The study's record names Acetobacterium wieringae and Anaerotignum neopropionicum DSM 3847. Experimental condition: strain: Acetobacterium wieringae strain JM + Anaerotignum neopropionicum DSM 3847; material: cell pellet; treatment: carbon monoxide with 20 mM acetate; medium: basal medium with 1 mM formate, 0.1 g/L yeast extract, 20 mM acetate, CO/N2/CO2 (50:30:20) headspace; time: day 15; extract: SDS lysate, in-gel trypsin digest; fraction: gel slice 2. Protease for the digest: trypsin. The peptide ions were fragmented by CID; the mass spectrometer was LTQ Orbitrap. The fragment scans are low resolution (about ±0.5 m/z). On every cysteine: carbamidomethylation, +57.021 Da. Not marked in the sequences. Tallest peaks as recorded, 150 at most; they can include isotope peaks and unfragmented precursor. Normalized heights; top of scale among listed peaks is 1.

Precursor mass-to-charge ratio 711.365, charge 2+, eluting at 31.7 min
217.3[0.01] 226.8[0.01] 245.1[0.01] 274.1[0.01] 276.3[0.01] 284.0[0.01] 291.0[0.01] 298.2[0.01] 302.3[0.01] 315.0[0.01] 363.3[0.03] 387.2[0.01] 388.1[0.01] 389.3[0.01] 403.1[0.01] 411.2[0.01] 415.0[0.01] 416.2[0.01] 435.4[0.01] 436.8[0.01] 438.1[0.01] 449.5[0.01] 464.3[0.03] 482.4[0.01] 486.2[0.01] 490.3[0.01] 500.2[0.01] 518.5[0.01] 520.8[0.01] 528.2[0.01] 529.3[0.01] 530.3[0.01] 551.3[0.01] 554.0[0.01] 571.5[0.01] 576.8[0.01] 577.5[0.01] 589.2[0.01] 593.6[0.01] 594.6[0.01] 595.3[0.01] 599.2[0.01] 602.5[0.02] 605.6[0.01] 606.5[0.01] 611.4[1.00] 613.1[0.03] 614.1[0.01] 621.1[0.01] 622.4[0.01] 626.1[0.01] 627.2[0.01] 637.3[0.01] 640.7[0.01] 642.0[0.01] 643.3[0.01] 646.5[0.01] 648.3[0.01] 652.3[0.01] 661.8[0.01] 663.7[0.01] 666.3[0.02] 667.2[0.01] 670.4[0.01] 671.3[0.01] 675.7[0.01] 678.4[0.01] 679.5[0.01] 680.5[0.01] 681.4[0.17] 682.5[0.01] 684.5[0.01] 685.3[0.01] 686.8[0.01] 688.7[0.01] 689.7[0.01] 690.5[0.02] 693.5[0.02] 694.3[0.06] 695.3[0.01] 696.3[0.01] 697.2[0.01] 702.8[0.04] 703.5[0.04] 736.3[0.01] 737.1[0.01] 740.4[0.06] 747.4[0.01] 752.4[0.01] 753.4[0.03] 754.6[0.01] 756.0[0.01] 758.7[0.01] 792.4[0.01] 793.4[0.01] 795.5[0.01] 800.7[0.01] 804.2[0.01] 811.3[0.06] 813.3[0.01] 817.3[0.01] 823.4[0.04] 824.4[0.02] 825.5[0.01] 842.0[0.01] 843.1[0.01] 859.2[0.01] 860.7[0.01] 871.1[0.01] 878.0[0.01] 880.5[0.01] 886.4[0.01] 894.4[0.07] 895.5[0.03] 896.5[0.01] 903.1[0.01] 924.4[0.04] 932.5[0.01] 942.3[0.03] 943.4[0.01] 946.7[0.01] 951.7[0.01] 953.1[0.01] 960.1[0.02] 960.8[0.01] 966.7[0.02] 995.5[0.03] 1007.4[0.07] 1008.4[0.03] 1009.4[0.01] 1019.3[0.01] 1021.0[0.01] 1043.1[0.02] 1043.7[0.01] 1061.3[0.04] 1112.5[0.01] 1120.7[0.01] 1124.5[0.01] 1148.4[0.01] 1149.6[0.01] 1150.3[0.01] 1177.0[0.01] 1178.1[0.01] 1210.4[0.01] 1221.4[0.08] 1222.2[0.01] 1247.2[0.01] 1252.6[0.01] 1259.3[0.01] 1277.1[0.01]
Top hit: MIGIIAAM(ox)DSEVR - 90%
Chemical formula: C59H104N16O20S2
Calculated mass: 1420.7054 Da
Intensity explained: 9%
Bond coverage: 3 of 12
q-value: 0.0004
Neutral mass: 1420.715 Da
Interpreted peaks: 823.4 is y7, 824.4 is y7 isotope, 894.4 is y8, 895.5 is y8 isotope, 1007.4 is y9, 1008.4 is y9 isotope